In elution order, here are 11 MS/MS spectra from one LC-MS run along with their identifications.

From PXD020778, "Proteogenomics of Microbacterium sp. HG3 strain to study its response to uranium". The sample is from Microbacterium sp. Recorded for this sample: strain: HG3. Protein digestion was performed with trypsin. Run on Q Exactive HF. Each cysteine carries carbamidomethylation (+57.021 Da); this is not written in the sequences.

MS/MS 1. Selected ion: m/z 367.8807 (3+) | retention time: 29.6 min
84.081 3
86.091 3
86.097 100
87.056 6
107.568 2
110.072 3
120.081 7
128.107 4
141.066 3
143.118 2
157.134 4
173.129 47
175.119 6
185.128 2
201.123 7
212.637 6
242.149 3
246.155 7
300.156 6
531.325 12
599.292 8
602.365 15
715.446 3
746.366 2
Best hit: SIADLAVERK
Confidence in the match: fairly confident
Assignments: 531.325 is y4 | 602.365 is y5 | 715.446 is y6 | 201.123 is b2 | 173.129 is a2 | 157.134 is internal IA-CO | 185.128 is internal IA | 300.156 is internal IAD | 84.081 is imm(K-NH3) | 86.097 is imm(L/I)

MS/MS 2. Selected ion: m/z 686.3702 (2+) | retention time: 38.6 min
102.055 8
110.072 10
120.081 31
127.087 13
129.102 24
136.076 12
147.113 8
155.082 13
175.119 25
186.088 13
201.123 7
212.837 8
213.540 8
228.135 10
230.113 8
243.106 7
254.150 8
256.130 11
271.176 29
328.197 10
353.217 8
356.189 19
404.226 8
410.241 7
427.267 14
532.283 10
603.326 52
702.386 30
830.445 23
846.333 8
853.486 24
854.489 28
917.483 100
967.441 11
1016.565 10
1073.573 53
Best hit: AGGLGVSQVAQATGR
Confidence in the match: confident
Assignments: 175.119 is y1 | 404.226 is y4 | 532.283 is y5 | 603.326 is y6 | 702.386 is y7 | 830.445 is y8 | 917.483 is y9 | 1016.565 is y10 | 1073.573 is y11 | 186.088 is b3 | 356.189 is b5 | 328.197 is a5 | 228.135 is internal QV | 230.113 is internal ATG

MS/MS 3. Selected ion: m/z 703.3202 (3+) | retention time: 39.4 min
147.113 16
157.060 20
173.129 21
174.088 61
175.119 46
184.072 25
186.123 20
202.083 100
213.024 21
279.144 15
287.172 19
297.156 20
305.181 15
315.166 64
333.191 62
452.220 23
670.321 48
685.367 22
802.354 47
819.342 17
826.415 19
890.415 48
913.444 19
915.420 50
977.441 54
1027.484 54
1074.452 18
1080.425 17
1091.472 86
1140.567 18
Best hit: TGKVDEDGILTCSM(ox)HDWK
Confidence in the match: fairly confident
Assignments: 147.113 is y1 | 333.191 is y2 | 819.342 is y6 | 1080.425 is y8 | 287.172 is b3 | 802.354 is b8

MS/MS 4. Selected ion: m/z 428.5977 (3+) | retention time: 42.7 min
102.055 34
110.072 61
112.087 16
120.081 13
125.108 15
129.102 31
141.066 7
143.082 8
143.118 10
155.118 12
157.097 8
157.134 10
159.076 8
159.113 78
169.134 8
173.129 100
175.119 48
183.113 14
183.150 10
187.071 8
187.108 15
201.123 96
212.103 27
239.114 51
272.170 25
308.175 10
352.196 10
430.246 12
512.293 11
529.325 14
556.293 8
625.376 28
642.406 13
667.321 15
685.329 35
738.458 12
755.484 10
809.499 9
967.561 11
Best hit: LSVGTALITRPR
Confidence in the match: confident
Assignments: 175.119 is y1 | 272.170 is y2 | 529.325 is y4 | 642.406 is y5 | 755.484 is y6 | 201.123 is b2 | 512.293 is y4-NH3 | 625.376 is y5-NH3 | 738.458 is y6-NH3 | 809.499 is y7-NH3 | 967.561 is y9-NH3 | 183.113 is b2-H2O | 173.129 is a2 | 129.102 is internal VG-CO | 141.066 is internal GT-H2O | 157.097 is internal VG | 159.076 is internal GT | 159.113 is internal SV-CO | 187.108 is internal SV | 112.087 is imm(R-NH3)

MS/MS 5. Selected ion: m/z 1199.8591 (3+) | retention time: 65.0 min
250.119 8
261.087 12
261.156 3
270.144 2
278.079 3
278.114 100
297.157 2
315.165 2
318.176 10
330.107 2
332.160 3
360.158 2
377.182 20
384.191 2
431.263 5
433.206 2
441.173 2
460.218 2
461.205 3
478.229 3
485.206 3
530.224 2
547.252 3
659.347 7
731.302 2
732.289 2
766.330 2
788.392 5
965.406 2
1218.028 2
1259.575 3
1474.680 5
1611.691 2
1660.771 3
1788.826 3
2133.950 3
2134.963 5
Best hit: YNVTSNSSFYSVDSEEGAWNTGREEEGGNLGNK
Confidence in the match: fairly confident
Assignments: 261.156 is y2 | 318.176 is y3 | 431.263 is y4 | 659.347 is y7 | 788.392 is y8 | 1474.680 is y14 | 1660.771 is y15 | 1788.826 is y17 | 2133.950 is y20 | 1218.028 is y23^2+ | 278.114 is b2 | 377.182 is b3 | 478.229 is b4 | 766.330 is b7 | 261.087 is b2-NH3 | 360.158 is b3-NH3 | 460.218 is b4-H2O | 461.205 is b4-NH3 | 547.252 is b5-H2O | 250.119 is a2 | 297.157 is internal NVT-H2O | 315.165 is internal NVT | 485.206 is internal SSFY | 2134.963 is y20 13C

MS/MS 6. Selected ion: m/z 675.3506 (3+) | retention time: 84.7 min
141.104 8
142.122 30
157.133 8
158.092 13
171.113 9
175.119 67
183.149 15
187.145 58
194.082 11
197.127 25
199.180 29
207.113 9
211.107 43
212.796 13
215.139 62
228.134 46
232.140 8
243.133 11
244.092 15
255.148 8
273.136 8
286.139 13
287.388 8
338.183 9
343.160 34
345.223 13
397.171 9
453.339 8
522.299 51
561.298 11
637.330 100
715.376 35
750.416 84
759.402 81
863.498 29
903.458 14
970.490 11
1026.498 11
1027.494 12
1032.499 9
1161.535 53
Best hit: IKVNSM(ox)VDEEIIDALYR
Confidence in the match: confident
Assignments: 175.119 is y1 | 338.183 is y2 | 522.299 is y4 | 637.330 is y5 | 750.416 is y6 | 863.498 is y7 | 561.298 is y9^2+ | 903.458 is b8 | 1032.499 is b9 | 1161.535 is b10 | 158.092 is y1-NH3 | 215.139 is internal EI-CO | 243.133 is internal EI

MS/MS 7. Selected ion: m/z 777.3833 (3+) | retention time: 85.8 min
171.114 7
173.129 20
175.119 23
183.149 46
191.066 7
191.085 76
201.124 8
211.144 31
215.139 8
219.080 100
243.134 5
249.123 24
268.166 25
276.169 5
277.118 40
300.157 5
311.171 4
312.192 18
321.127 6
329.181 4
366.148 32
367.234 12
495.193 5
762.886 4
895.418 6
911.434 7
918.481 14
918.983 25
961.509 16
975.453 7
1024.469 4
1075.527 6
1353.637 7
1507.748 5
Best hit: SMFEPITPGGFRVPNTNFYR
Confidence in the match: fairly confident
Assignments: 175.119 is y1 | 911.434 is y7 | 762.886 is y13^2+ | 918.481 is y16^2+ | 219.080 is b2 | 366.148 is b3 | 495.193 is b4 | 1507.748 is y13-NH3 | 191.085 is a2 | 183.149 is internal PI-CO | 211.144 is internal PI | 215.139 is internal IT | 249.123 is internal FE-CO | 277.118 is internal FE | 311.171 is internal VPN | 312.192 is internal PIT | 918.983 is y16^2+ 13C

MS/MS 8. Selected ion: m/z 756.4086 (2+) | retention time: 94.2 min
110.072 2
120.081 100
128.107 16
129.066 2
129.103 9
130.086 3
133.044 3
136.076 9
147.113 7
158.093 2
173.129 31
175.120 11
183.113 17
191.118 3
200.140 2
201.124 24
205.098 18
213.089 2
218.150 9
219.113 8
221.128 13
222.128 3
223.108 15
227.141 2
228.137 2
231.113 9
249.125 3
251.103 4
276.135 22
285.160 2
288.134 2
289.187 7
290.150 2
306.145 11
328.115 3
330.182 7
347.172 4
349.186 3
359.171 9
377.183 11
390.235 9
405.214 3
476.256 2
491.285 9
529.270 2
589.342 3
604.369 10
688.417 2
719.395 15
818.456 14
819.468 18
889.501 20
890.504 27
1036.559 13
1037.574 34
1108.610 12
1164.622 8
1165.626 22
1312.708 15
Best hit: VTFGAFAVDLTTAAK
Confidence in the match: confident
Assignments: 147.113 is y1 | 218.150 is y2 | 289.187 is y3 | 390.235 is y4 | 491.285 is y5 | 604.369 is y6 | 719.395 is y7 | 818.456 is y8 | 889.501 is y9 | 1036.559 is y10 | 1164.622 is y12 | 201.124 is b2 | 405.214 is b4 | 476.256 is b5 | 129.103 is y1-H2O | 130.086 is y1-NH3 | 200.140 is y2-H2O | 183.113 is b2-H2O | 330.182 is b3-H2O | 173.129 is a2 | 129.066 is internal GA | 191.118 is internal AF-CO | 205.098 is internal FG | 219.113 is internal AF | 221.128 is internal TF-CO | 231.113 is internal TF-H2O | 249.125 is internal TF | 276.135 is internal FGA | 288.134 is internal TFG-H2O | 290.150 is internal AFA | 306.145 is internal TFG | 347.172 is internal GAFA | 377.183 is internal TFGA | 120.081 is imm(F)

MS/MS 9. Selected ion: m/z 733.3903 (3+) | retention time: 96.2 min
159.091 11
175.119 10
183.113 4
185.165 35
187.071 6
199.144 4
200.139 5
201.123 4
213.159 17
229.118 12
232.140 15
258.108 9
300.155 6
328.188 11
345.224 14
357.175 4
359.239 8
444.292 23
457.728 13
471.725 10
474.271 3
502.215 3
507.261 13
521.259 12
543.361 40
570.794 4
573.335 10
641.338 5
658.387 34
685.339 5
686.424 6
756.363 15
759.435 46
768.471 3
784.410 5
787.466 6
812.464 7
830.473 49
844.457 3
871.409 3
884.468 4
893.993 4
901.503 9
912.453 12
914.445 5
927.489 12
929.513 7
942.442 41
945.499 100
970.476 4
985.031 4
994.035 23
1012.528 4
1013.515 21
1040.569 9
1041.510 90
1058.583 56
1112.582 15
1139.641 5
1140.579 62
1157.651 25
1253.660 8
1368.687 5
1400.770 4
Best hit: AGEVQRDWVVIDATDVVLGR
Confidence in the match: confident
Assignments: 175.119 is y1 | 232.140 is y2 | 345.224 is y3 | 444.292 is y4 | 543.361 is y5 | 658.387 is y6 | 759.435 is y7 | 830.473 is y8 | 945.499 is y9 | 1058.583 is y10 | 1157.651 is y11 | 258.108 is b3 | 357.175 is b4 | 641.338 is b6 | 756.363 is b7 | 942.442 is b8 | 471.725 is b8^2+ | 1041.510 is b9 | 521.259 is b9^2+ | 1140.579 is b10 | 570.794 is b10^2+ | 1253.660 is b11 | 1368.687 is b12 | 1012.528 is b19^2+ | 812.464 is y8-H2O | 1040.569 is y10-H2O | 1139.641 is y11-H2O | 914.445 is a8 | 1013.515 is a9 | 1112.582 is a10 | 187.071 is internal GE | 199.144 is internal VV | 201.123 is internal EV-CO | 229.118 is internal EV | 300.155 is internal IDA | 328.188 is internal VID | 159.091 is imm(W)
Likely co-fragmented peptide: LVEAVMRPSTTLNTIVDALR [z=3] - 213.159 is b2 | 359.239 is y3 | 573.335 is y5 | 686.424 is y6 | 787.466 is y7 | 1400.770 is y13

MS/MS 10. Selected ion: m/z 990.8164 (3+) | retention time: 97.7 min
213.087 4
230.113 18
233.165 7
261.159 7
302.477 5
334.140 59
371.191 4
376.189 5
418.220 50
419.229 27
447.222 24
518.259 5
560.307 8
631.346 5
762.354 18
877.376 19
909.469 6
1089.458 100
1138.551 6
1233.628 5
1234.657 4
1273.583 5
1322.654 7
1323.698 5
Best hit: ADFILANDPDADRLAVAIPDDSAADGWR
Confidence in the match: fairly confident
Assignments: 418.220 is y3 | 762.354 is y7 | 877.376 is y8 | 1089.458 is y10 | 1273.583 is y12 | 334.140 is b3 | 447.222 is b4 | 560.307 is b5 | 631.346 is b6 | 419.229 is a4 | 213.087 is internal DP | 230.113 is internal SAA | 233.165 is internal FI-CO | 261.159 is internal FI | 376.189 is internal DFI

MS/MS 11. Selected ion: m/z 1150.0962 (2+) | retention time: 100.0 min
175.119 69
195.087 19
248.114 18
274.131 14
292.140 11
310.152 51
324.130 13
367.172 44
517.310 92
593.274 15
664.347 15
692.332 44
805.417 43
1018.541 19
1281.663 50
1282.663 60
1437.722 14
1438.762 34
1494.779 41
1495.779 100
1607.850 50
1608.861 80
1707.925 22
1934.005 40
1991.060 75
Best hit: ATHGPEVLGGVGGFAGLFDASALR
Confidence in the match: fairly confident
Assignments: 175.119 is y1 | 517.310 is y5 | 1281.663 is y13 | 1437.722 is y15 | 1494.779 is y16 | 1607.850 is y17 | 310.152 is b3 | 367.172 is b4 | 593.274 is b6 | 692.332 is b7 | 805.417 is b8 | 1018.541 is b11 | 292.140 is b3-H2O | 664.347 is a7 | 195.087 is internal HG | 1282.663 is y13 13C | 1608.861 is y17 13C